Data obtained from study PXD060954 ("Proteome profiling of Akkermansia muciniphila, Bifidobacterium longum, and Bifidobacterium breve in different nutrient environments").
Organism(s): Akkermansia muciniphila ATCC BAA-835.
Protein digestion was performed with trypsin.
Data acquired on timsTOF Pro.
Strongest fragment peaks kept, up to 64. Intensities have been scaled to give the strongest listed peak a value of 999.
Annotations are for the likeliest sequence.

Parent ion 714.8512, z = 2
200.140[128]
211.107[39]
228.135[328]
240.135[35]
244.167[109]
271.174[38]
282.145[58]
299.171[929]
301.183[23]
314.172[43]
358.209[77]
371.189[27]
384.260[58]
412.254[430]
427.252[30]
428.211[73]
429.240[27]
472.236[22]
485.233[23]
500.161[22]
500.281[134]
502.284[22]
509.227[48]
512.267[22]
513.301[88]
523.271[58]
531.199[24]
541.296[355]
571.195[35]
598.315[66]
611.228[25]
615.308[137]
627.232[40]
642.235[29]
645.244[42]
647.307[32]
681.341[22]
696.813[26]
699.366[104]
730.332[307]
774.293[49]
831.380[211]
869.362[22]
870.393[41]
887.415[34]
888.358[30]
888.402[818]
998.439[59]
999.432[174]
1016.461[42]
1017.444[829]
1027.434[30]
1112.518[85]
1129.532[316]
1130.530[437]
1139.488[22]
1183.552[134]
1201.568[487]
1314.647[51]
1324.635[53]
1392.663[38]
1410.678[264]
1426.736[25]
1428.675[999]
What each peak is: y2+ at 244.167 | y3+ at 358.209 | y4+ at 429.240 | y5+ at 500.281 | y6+ at 615.308 | y7+ at 730.332 | y8+ at 831.380 | y9+ at 888.402 | y10+ at 1017.444 | y10++ at 509.227 | y11+ at 1130.530 | y12+ at 1201.568 | y13+ at 1314.647 | b2+ at 228.135 | b3+ at 299.171 | b4+ at 412.254 | b5+ at 541.296 | b6+ at 598.315 | b7+ at 699.366 | y9-H2O+ at 870.393 | y10-H2O+ at 999.432 | y11-H2O+ at 1112.518 | y12-H2O+ at 1183.552 | b2-NH3+ at 211.107 | b3-NH3+ at 282.145 | a2+ at 200.140 | a3+ at 271.174 | a4+ at 384.260 | a5+ at 513.301 | int(AIE) at 314.172 | int(AIEG) at 371.189 | int(IAIE) at 427.252
Best hit: NIAIEGTN[Deamidated]DAANPK
Est. probability: 99%
Alternative assignments: none
PTMs: deamidation on N8; Calculated mass: 1427.6892 Da; Explained intensity: 73%; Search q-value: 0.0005; Protein: Outer membrane autotransporter barrel domain protein (Amuc_0687, B2UPY9); Protein positions: 130-143; Taxon: Akkermansia muciniphila; Residues the ladder does not order: P13-K14